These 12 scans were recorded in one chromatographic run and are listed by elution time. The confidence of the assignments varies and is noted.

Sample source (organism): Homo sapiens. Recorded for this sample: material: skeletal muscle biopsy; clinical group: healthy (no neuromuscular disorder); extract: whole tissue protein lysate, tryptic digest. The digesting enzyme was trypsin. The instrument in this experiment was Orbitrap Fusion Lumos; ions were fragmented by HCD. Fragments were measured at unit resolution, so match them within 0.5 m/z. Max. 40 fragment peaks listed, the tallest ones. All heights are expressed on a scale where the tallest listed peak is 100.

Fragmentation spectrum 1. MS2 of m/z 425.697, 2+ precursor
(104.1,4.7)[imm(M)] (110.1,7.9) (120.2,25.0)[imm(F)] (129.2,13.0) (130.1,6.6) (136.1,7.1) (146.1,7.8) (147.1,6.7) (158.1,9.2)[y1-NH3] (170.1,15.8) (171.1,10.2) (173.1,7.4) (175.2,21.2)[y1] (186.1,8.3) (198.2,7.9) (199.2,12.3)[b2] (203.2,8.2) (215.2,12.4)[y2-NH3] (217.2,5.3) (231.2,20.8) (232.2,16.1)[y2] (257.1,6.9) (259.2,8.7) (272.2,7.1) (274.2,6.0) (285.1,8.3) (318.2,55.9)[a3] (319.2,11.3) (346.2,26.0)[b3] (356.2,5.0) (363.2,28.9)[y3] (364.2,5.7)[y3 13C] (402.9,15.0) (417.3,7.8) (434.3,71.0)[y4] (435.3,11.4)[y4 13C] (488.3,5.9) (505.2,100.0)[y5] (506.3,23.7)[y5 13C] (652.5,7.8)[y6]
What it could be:
  D(-18.01)TFAAMGR	55%
  DT(-18.01)FAAMGR	30%
Protein: Myosin regulatory light chain 11 (MYL11, Q96A32) | Location: 52-59 | Observed mass: 849.379 Da

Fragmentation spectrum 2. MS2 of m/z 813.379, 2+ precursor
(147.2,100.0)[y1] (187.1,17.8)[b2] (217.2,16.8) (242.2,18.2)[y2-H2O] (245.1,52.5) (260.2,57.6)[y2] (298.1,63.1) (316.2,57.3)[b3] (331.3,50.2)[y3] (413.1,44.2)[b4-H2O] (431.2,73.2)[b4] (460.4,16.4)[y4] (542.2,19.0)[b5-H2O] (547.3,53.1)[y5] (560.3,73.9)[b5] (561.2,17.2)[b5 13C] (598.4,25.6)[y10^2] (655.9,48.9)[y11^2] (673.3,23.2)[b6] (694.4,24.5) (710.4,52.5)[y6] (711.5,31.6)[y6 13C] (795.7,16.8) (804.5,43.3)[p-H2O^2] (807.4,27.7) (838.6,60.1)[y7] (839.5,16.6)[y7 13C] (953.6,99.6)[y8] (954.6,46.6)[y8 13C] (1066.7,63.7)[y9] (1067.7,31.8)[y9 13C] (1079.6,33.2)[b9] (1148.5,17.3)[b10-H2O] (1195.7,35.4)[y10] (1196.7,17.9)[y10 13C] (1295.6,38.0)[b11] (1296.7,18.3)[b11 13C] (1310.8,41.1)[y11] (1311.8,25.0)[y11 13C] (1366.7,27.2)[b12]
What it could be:
  (+27.99)-GTEDELDKYSEALK	85%
  another sequence or form	15%
Calculated monoisotopic mass: 1624.7468 Da | Matched intensity: 87% | Observed mass: 1624.743 Da

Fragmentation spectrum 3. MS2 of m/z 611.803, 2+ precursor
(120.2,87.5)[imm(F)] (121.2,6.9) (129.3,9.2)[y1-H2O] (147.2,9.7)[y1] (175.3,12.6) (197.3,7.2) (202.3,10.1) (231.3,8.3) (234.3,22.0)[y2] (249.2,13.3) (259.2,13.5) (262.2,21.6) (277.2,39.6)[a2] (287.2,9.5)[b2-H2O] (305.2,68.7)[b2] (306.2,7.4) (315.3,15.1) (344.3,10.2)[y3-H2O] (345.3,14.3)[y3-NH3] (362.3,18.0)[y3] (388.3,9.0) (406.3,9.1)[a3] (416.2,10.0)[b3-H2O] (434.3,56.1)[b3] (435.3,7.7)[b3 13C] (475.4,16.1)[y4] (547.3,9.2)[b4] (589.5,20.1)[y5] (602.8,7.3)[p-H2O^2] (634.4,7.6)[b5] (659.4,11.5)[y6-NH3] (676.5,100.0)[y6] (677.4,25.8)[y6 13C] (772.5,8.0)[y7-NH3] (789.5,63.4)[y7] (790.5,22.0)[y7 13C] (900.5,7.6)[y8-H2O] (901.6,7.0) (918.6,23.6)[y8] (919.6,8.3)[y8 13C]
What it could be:
  (+27.99)-EFEISNLQSK	85%
  another sequence or form	15%
Calculated monoisotopic mass: 1221.5877 Da | Matched intensity: 84% | Protein: Myosin-2 (MYH2, Q9UKX2) | Location: 1090-1099 | Observed mass: 1221.591 Da

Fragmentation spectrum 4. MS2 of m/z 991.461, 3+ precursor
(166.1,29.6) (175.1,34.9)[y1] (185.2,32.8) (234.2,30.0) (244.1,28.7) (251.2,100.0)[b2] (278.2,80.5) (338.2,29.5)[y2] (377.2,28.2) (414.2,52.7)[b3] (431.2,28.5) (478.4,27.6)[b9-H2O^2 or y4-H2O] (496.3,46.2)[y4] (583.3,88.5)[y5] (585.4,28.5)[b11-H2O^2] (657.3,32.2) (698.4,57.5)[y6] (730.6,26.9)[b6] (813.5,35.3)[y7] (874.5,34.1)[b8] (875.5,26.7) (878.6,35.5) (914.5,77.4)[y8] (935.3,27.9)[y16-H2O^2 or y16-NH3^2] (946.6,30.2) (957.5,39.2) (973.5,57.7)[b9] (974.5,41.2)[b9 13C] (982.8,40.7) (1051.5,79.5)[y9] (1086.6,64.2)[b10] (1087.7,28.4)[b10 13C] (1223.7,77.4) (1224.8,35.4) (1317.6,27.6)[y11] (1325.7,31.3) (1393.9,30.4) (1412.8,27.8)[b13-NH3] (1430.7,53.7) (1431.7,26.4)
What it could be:
  IHYTNTSGVLTLEILDC(+47.98)HTDDSGTYR	85%
  another sequence or form	15%
Calculated monoisotopic mass: 2971.3505 Da | Matched intensity: 58% | Protein: Titin (TTN, Q8WZ42) | Location: 33347-33372 | Observed mass: 2971.361 Da

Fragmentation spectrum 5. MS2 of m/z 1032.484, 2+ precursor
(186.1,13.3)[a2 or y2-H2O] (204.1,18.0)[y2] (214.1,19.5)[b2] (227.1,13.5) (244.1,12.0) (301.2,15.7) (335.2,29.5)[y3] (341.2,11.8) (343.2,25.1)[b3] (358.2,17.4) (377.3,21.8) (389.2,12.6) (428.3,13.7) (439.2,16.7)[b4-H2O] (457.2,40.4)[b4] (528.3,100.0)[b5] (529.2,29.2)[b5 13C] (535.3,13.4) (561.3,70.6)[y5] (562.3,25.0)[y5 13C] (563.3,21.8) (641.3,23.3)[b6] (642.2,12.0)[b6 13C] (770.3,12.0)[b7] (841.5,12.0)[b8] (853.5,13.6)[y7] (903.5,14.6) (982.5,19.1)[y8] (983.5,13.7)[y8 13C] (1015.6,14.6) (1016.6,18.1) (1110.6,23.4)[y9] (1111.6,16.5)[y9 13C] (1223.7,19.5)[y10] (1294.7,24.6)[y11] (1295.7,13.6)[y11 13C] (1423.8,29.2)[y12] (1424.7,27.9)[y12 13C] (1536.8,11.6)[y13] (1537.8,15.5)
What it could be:
  (+27.99)-NAENAIEALKEYEPEMGK	90%
Calculated monoisotopic mass: 2062.9517 Da | Matched intensity: 75% | Observed mass: 2062.953 Da

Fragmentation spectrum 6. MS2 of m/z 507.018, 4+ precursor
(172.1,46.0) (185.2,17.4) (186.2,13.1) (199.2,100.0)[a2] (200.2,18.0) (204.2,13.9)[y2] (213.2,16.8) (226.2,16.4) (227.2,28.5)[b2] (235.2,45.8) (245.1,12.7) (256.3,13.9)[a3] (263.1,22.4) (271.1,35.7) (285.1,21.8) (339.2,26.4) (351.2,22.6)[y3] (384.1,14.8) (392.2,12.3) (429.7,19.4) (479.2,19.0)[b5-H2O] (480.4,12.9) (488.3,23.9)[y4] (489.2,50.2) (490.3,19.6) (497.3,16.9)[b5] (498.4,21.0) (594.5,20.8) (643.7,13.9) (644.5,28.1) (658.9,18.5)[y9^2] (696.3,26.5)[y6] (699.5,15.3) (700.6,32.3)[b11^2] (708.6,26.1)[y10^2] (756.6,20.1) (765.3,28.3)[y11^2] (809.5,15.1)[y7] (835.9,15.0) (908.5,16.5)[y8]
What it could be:
  LLGNVLVC(+305.07)VLAHHFGK	90%
Calculated monoisotopic mass: 2024.0336 Da | Matched intensity: 42% | Protein: Hemoglobin subunit beta (HBB, P68871) | Location: 106-121 | Observed mass: 2024.043 Da

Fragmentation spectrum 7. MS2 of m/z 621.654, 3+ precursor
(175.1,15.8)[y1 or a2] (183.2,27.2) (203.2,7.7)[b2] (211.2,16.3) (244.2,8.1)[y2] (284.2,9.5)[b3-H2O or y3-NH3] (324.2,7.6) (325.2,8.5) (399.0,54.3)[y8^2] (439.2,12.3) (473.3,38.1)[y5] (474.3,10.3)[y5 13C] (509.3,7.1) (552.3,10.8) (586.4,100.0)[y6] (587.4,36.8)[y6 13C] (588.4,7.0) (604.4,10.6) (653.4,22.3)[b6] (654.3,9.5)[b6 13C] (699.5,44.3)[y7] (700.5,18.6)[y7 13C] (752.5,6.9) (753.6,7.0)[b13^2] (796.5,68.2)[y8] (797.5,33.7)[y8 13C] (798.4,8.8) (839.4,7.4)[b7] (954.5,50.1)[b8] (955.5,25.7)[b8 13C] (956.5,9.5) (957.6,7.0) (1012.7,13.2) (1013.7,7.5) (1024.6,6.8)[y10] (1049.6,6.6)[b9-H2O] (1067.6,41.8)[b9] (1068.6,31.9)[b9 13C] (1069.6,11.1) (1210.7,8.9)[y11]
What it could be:
  DSVTLHWDLPLIDGGS(-18.01)R	55%
  DSVTLHWDLPLID(-18.01)GGSR	35%
Protein: Titin (TTN, Q8WZ42) | Location: 21809-21825 | Observed mass: 1861.940 Da

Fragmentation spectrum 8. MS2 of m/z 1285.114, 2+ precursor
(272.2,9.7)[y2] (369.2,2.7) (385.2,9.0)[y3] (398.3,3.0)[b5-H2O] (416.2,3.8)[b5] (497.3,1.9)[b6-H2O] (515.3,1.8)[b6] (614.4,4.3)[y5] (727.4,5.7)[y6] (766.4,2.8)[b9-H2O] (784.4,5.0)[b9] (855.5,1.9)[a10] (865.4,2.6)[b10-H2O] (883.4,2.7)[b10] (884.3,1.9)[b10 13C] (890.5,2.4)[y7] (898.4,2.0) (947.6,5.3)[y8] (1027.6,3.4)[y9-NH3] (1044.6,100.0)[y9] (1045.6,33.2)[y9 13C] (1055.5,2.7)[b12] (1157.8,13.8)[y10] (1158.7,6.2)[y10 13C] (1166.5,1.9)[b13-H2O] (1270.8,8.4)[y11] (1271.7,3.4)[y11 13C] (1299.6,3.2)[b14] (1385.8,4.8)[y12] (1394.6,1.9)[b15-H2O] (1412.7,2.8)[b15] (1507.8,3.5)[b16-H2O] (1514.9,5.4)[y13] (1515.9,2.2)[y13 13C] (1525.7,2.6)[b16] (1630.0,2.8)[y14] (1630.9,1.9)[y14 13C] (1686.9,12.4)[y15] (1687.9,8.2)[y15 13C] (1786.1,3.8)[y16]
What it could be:
  TGAGEVN(-17.03)GDVGDEDLLPGYLNDIPR	70%
  another sequence or form	30%
Observed mass: 2568.213 Da

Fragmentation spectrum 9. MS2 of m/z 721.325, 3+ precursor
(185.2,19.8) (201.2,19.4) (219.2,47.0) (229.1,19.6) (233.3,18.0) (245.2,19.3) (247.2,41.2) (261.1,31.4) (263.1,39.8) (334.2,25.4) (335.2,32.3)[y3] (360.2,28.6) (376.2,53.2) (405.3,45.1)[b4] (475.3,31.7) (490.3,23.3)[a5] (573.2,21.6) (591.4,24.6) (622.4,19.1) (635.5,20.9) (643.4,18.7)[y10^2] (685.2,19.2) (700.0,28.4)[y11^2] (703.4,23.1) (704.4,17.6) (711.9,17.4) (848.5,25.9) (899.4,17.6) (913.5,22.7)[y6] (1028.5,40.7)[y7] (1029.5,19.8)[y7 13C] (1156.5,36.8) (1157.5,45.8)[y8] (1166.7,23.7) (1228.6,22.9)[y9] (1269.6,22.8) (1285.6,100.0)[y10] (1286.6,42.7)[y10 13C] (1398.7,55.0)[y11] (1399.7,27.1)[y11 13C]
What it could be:
  AAFDIFVLGAEDGC(+305.07)ISTK	35%
  another sequence or form	65%
Observed mass: 2160.953 Da

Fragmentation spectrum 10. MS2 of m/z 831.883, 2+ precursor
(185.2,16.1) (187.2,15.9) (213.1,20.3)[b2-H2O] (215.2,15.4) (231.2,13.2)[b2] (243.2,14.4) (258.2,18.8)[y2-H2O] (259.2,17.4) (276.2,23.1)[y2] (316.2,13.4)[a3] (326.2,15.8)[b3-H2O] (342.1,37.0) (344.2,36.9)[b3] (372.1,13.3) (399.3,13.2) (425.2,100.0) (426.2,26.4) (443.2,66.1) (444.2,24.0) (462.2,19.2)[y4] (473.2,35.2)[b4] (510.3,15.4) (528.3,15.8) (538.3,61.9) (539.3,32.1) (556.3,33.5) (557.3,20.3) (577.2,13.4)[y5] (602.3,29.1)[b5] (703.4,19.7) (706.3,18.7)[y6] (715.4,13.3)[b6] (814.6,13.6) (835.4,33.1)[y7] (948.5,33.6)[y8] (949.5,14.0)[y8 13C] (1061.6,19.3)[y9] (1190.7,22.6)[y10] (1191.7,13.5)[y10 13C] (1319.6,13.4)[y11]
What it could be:
  (+27.99)-TTLEELLEEDGEEK	90%
Calculated monoisotopic mass: 1661.7520 Da | Matched intensity: 42% | Protein: Titin (TTN, Q8WZ42) | Location: 1265-1278 | Observed mass: 1661.751 Da

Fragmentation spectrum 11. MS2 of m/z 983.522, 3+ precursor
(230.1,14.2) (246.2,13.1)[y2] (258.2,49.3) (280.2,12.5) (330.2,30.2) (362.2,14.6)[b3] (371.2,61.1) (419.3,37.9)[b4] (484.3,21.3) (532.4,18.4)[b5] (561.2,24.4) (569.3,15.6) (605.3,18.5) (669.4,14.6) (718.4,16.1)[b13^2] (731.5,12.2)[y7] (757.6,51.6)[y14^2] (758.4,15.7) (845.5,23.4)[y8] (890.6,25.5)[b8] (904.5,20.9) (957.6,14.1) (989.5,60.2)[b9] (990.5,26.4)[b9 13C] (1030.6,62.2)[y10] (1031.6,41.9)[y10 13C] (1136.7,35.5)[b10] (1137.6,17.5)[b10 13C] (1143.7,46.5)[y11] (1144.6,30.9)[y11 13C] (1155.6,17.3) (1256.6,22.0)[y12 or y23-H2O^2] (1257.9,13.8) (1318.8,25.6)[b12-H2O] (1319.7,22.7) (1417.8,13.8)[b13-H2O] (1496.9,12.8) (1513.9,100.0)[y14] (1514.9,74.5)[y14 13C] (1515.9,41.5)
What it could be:
  (+27.99)-GLYGIKDDVFLSVPC(+57.02)ILGQNGISDLVK	80%
  another sequence or form	20%
Observed mass: 2947.544 Da

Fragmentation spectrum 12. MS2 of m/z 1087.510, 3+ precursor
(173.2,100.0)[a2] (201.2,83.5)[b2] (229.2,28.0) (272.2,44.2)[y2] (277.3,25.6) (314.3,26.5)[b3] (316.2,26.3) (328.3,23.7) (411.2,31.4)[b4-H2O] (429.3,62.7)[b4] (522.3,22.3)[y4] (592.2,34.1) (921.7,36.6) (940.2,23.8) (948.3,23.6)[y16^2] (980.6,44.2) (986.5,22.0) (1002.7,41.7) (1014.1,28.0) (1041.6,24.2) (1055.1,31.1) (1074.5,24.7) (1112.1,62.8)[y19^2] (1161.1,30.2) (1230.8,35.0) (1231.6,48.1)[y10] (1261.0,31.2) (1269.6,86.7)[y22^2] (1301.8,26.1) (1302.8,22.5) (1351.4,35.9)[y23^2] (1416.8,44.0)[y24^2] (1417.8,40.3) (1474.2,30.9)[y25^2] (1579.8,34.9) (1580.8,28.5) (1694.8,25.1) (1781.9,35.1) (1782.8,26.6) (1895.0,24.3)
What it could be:
  SLIDMYSEVLDVLSDYDASYN(+0.98)TQDHLPR	20%
  SLIDMYSEVLDVLSDYDASYNTQ(+0.98)DHLPR	15%
  SLIDMYSEVLDVLSDYDASYNTQDHLPR at M+1	10%
  another sequence or form	55%
Observed mass: 3259.508 Da